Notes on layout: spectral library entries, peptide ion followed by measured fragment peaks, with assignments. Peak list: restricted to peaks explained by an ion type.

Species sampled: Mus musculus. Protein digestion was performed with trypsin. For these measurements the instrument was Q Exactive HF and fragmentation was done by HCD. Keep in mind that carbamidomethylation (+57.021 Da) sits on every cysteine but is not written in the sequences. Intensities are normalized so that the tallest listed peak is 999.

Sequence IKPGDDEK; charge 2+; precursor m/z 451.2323
<pre>
(129.102 999) [y1-H2O]
(147.112 21) [y1]
(225.159 20) [b2-NH3]
(242.185 47) [b2]
(258.143 40) [y2-H2O]
(270.107 25) [PGD internal]
(276.154 53) [y2]
(330.644 55) [y6^2+]
(385.134 139) [PGDD internal]
(391.181 44) [y3]
(394.691 23) [y7^2+]
(506.207 15) [y4]
(514.175 62) [PGDDE internal]
(563.227 40) [y5]
(642.271 51) [y6-H2O]
(660.281 608) [y6]
(788.374 12) [y7]
</pre>
Confidence: 99%

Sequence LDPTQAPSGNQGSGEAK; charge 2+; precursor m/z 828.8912
<pre>
(129.102 35) [y1-H2O]
(147.112 38) [y1]
(171.112 78) [PT-CO internal]
(181.096 56) [PT-H2O internal]
(199.107 107) [PT internal]
(200.102 31) [QA internal]
(201.122 23) [a2]
(218.149 58) [y2]
(229.117 35) [b2]
(230.112 34) [TQ internal]
(283.139 19) [TQA-H2O internal]
(296.122 22) [DPT-H2O internal]
(301.149 33) [TQA internal]
(309.154 160) [PTQ-H2O internal]
(314.133 22) [DPT internal]
(327.165 226) [PTQ internal]
(398.202 201) [PTQA internal]
(404.212 26) [y4]
(409.206 24) [b4-H2O]
(442.191 34) [DPTQ internal]
(491.244 25) [y5]
(516.239 84) [y11^2+]
(537.265 24) [b5-H2O]
(548.266 72) [y6]
(551.758 23) [y12^2+]
(555.278 42) [b5]
(606.781 35) [y13-H2O^2+]
(608.302 23) [b6-H2O]
(609.287 23) [b6-NH3]
(626.312 145) [b6]
(676.322 22) [y7]
(705.831 19) [y15-H2O^2+]
(714.837 156) [y15^2+]
(790.370 26) [y8]
(847.387 61) [y9]
(934.419 68) [y10]
(1013.460 47) [y11-H2O]
(1014.451 62) [y11-NH3]
(1031.471 999) [y11]
(1084.498 18) [y12-H2O]
(1085.489 24) [y12-NH3]
(1102.508 323) [y12]
(1213.542 71) [y13-NH3]
(1230.565 57) [y13]
(1331.613 41) [y14]
(1428.667 20) [y15]
</pre>
Confidence: 99%

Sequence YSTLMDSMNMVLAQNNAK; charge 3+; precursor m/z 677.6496
<pre>
(129.102 555) [y1-H2O]
(130.086 228) [y1-NH3]
(136.075 790) [imm. Y]
(147.112 385) [y1]
(157.133 124) [LA-CO internal]
(185.128 104) [LA internal]
(187.143 110) [TL-CO internal]
(197.128 265) [TL-H2O internal]
(201.123 147) [y2-NH3]
(215.138 477) [TL internal]
(223.107 122) [a2]
(233.092 81) [b2-H2O]
(246.090 92) [MN internal]
(251.101 93) [b2]
(332.192 117) [y3]
(334.138 161) [b3-H2O]
(429.208 76) [y4-NH3]
(446.234 215) [y4]
(557.265 168) [y5-NH3]
(574.292 214) [y5]
(628.300 78) [y6-NH3]
(645.329 706) [y6]
(741.387 84) [y7-NH3]
(758.413 999) [y7]
(857.485 291) [y8]
(1043.414 144) [b9]
(1174.452 103) [b10]
</pre>
Confidence: 99%

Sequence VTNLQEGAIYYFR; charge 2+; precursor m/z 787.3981
<pre>
(120.080 54) [imm. F]
(136.075 101) [imm. Y]
(158.092 86) [y1-NH3]
(173.128 178) [a2]
(175.118 566) [y1]
(183.112 244) [b2-H2O]
(198.087 79) [TN-H2O internal]
(200.139 367) [NL-CO internal]
(201.123 208) [b2]
(216.097 271) [TN internal]
(228.133 144) [NL internal]
(242.148 118) [LQ internal]
(258.108 99) [QE internal]
(297.154 522) [b3-H2O]
(305.160 64) [y2-NH3]
(311.170 50) [TNL-H2O internal]
(315.165 435) [b3]
(322.186 169) [y2]
(329.181 165) [TNL internal]
(356.191 72) [NLQ internal]
(371.191 54) [LQE internal]
(400.254 109) [a4]
(428.249 151) [b4]
(440.213 65) [IYY internal]
(468.220 71) [y3-NH3]
(485.249 196) [y3]
(539.283 55) [b5-NH3]
(564.773 59) [y9-H2O^2+]
(631.283 47) [y4-NH3]
(648.312 397) [y4]
(761.396 221) [y5]
(832.434 141) [y6]
(889.453 926) [y7]
(1000.493 93) [y8-H2O]
(1018.495 999) [y8]
(1128.549 90) [y9-H2O]
(1129.529 256) [y9-NH3]
(1146.553 911) [y9]
(1259.636 288) [y10]
(1373.678 195) [y11]
</pre>
Confidence: 99%